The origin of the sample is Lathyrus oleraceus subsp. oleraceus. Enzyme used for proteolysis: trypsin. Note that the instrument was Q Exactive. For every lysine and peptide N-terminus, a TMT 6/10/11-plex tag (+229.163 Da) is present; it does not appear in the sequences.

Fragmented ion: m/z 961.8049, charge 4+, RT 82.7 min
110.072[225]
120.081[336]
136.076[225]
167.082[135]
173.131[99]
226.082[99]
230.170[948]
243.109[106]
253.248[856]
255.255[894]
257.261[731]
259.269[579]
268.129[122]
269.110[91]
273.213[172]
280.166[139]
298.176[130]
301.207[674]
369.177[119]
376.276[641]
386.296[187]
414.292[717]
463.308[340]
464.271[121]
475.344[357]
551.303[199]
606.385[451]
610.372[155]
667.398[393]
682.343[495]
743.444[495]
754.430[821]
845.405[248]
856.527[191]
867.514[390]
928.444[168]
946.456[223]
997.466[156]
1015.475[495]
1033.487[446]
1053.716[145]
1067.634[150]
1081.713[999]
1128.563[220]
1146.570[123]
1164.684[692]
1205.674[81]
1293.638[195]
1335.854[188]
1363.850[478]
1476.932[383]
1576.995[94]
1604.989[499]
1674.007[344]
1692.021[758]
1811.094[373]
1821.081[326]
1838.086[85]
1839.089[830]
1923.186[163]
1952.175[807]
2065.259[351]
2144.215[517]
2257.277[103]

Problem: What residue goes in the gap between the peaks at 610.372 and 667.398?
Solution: They sit 57.026 apart, and that matches glycine (G) (residue mass 57.021).

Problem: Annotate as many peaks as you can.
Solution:
376.276  y1 +K
463.308  y2 +S
610.372  y3 +F
667.398  y4 +G
754.430  y5 +S
867.514  y6 +L
1067.634  y8 +SL
1164.684  y9 +P
301.207  b1 +A
414.292  b2 +I
1081.713  b6
1363.850  b9 +PGQ
1476.932  b10 +L
1604.989  b11 +Q
1692.021  b12 +S
1839.089  b13 +F
1952.175  b14 +L
2065.259  b15 +L
1674.007  b12-H2O
1821.081  b13-H2O
273.213  a1
386.296  a2
1053.716  a6
1335.854  a9
1576.995  a11
1811.094  a13
243.109  int(QN)
280.166  int(PSL-H2O)
298.176  int(PSL)
120.081  imm F
230.170  intact tag

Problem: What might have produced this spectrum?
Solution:
1) AIPVNKPGQLQSFLLSGTQNQPSLLSGFSK | high

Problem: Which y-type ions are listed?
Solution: y1, y2, y3, y4, y5, y6, y8 and y9.

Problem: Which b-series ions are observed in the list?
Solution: b1, b2, b6, b9, b10, b11, b12, b13, b14 and b15.

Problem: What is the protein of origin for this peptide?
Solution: Cupin type-1 domain-containing protein (KIW84_033460, A0A9D5B356, Pisum sativum), residues 146 to 175; it is shared, with other genes numbering 5.